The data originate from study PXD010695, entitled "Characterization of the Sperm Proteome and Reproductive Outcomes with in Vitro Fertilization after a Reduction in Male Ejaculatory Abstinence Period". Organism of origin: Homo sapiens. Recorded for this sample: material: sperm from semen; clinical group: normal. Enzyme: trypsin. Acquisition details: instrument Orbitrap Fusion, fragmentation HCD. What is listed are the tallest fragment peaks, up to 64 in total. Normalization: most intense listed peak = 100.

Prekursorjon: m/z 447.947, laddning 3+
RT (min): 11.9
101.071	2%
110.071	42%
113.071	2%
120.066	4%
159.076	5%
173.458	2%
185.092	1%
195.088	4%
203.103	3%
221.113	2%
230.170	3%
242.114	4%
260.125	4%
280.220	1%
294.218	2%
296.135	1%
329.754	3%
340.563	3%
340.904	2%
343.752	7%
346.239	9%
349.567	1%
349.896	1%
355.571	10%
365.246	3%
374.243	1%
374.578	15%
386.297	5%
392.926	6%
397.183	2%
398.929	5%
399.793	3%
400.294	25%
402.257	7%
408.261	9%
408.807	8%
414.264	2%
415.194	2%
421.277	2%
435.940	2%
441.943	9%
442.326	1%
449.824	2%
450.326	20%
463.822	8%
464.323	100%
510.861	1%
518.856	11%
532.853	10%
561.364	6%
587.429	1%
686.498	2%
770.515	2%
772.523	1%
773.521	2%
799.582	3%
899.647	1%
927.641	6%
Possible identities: {"[+229.1629]-K[+229.1629]VLQHGTT": 0.99}
Chemical formula: C54[13C]8H106N14[15N]2O16
Cleavages seen: 7 of 7
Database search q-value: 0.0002
Organism: Homo sapiens
Measured neutral mass: 1340.819 Da
Order not fixed by the main ion series: none
Annotated peaks:
101.071 → Imm-Q
110.071 → Imm-H
120.066 → y1+
159.076 → GT internal
195.088 → HG internal
203.103 → y2-H2O+
221.113 → y2+
230.170 → cleaved tag
260.125 → y3-H2O+
294.218 → b1++
296.135 → HGT internal
343.752 → b2++
397.183 → y4-H2O+
400.294 → b3++
415.194 → y4+
441.943 → prec-H2O+++
464.323 → b4++
532.853 → b5++
561.364 → b6++
587.429 → b1+
686.498 → b2+
799.582 → b3+
899.647 → a4+
927.641 → b4+